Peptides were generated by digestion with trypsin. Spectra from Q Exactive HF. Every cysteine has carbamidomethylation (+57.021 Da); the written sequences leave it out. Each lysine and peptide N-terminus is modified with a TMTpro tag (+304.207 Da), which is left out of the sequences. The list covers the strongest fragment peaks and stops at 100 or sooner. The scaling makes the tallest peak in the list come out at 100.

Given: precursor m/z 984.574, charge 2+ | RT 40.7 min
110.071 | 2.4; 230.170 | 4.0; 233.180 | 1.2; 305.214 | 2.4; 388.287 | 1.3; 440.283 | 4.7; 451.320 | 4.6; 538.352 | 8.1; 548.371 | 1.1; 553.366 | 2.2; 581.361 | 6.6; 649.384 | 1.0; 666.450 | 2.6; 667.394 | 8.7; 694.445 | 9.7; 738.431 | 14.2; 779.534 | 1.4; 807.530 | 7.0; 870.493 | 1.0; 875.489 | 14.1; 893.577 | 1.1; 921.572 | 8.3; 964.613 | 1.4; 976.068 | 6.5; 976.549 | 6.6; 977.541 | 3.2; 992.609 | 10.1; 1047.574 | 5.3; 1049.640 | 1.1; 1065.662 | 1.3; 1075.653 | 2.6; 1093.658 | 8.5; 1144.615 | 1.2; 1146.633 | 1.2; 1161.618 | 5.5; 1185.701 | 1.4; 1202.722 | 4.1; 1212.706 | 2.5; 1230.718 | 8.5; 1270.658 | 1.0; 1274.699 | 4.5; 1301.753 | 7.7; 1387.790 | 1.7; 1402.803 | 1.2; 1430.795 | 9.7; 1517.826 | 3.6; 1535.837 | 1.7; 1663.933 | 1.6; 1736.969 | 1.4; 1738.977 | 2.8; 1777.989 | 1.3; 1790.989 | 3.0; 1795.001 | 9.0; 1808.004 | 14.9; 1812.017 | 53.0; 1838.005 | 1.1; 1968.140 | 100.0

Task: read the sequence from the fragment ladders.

The neutral mass calculated from the precursor m/z 984.574 and charge 2+ is 1967.133 Da.

y series (read from the C-terminus; start 19.018, water plus a proton):
y1 451.320: +432.302 = K(+304.21)
y2 538.352: +87.032 = S
y3 667.394: +129.042 = E
y4 738.431: +71.037 = A
y5 875.489: +137.058 = H
y7 1047.574: +172.085 = tentatively A + T, order unknown
y8 1161.618: +114.044 = N
y9 1274.699: +113.081 = L/I
y10 1387.790: +113.091 = L/I
From the end of the y ladder to the whole peptide (MH+): 580.35 = tentatively L/I + Y, after taking off the terminal +304.21, order unknown

b ladder as read from the N-terminus, with a proton (1.007) as the base:
b2 581.361: +580.354 = tentatively L/I + Y, after taking off the terminal +304.21, order unknown
b3 694.445: +113.084 = L/I
b4 807.530: +113.085 = L/I
b5 921.572: +114.042 = N
b6 992.609: +71.037 = A
b7 1093.658: +101.049 = T
b8 1230.718: +137.060 = H
b9 1301.753: +71.035 = A
b10 1430.795: +129.042 = E
b11 1517.826: +87.031 = S
Taking water and the last b ion from MH+ leaves 432.30 = K(+304.21)

That gives <gap 580.354>LLNATHAESK; these steps do not settle the rest. Each L may be isoleucine.

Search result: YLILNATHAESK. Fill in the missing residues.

[TMTpro]-YL accounts for the 580.354 gap (calc. 580.355).
Its calculated mass is 1967.134 Da, and the precursor gives 1967.133.

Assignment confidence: 99%
Annotation: 1968.140 prec, 738.431 y(4), 875.489 y(5), 992.609 b(6), 1430.795 b(10), 694.445 b(3), 667.394 y(3), 1093.658 b(7), 1230.718 b(8), 921.572 b(5), 538.352 y(2), 1301.753 b(9), 807.530 b(4), 581.361 b(2), 976.068 prec-NH3++, 1161.618 y(8), 1047.574 y(7), 440.283 a(1), 451.320 y(1), 1274.699 y(9), 1202.722 a(8), 1517.826 b(11), 666.450 a(3), 1075.653 b(7)-H2O, 1212.706 b(8)-H2O, 110.071 imm H, 305.214 cleaved tag, 553.366 a(2), 1387.790 y(10), 964.613 a(6), 779.534 a(4), 1065.662 a(7), 1402.803 a(10), 893.577 a(5), 649.384 y(3)-H2O